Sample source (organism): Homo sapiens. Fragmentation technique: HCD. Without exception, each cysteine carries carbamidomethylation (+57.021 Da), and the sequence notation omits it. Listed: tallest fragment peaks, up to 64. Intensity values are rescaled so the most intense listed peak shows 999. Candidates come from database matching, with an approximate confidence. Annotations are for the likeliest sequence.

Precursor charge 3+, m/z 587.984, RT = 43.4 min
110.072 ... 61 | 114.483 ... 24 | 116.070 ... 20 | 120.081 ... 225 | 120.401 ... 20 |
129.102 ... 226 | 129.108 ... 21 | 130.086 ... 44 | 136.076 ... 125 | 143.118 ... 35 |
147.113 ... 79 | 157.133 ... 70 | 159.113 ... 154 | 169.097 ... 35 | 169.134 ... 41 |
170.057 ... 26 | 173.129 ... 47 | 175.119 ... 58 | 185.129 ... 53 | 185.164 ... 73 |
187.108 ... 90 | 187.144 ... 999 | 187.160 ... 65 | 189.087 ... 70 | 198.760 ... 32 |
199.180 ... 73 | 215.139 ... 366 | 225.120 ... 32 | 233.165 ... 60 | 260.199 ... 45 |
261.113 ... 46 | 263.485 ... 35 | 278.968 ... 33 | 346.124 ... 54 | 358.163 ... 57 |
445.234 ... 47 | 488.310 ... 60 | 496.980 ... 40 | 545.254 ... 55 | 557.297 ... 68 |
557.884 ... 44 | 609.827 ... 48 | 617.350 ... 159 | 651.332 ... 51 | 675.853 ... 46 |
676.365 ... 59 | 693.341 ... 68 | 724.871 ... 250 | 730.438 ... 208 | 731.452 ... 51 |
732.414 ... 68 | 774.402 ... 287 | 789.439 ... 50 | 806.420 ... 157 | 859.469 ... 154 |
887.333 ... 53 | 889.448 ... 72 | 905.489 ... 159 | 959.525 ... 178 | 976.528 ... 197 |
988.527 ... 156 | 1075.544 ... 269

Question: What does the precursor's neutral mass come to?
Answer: Mass (neutral) 1760.930 Da, computed as (m/z − 1.00728) × 3.

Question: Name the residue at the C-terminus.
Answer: The residue is lysine (K).

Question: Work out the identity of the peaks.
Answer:
mz,ion
147.113,y1 +K
693.341,y6
806.420,y7 +I
905.489,y8 +V
976.528,y9 +A
557.297,y10^2+ +H
651.332,y12^2+ +ST
724.871,y13^2+ +F
774.402,y14^2+ +V
215.139,b2 +TL
129.102,y1-18
130.086,y1-17
187.108,y2-17
187.144,a2
189.087,ST internal
110.072,imm(H)
120.081,imm(F)

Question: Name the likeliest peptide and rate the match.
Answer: TLVFSTHAVISMRDGK
ID confidence: 99%

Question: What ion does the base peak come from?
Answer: Ion a2 is the peak at m/z 187.144: the first 2 residues (TL), charge 1+, minus CO.